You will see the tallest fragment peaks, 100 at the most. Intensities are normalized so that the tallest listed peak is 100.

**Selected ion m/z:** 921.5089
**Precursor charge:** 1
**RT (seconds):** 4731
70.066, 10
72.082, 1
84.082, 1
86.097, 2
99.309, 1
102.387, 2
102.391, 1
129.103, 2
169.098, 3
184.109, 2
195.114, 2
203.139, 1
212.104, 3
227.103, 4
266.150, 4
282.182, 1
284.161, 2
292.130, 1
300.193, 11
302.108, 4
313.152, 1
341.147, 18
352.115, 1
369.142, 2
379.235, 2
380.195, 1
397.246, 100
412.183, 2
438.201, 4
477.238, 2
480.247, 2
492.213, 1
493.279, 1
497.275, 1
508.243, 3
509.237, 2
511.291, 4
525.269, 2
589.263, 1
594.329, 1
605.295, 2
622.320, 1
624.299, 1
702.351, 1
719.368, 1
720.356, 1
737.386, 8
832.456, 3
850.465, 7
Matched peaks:
397.246: y4
341.147: int. PEN
300.193: y3
70.066: imm P
737.386: y7
850.465: y8
266.150: int. PPA
511.291: y5
438.201: int. PENP
227.103: int. PE
169.098: int. PA
508.243: b5-NH3
832.456: y8-H2O
212.104: int. NP
195.114: int. PP
86.097: imm L/I
525.269: b5
379.235: y4-H2O
605.295: b6-NH3
184.109: int. NP-CO
720.356: y7-NH3
282.182: b3
719.368: b7
594.329: a6
203.139: y2
497.275: a5
622.320: b6
380.195: int. NPPA
702.351: b7-NH3
Peptide: ALPENPPAI
ID confidence: confident
Formula: C42H68N10O13
Theoretical neutral mass: 920.4967 Da
Matched intensity: 86%
Cleavages seen: 7 of 8
Protein match: ATP synthase peripheral stalk subunit d, mitochondrial (ATP5PD, O75947)
Location: 44-52
Neutral mass: 920.502 Da

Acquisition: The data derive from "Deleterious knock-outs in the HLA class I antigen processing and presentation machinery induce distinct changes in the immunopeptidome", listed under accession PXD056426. Sample source (organism): Homo sapiens. Sample conditions: strain: HAP1; material: cultured cells; extract: HLA class I immunopeptides (W6/32 immunoprecipitation). Proteolytic digestion was not part of the sample preparation. The mass spectrometer used was Q Exactive HF, with HCD as the fragmentation method.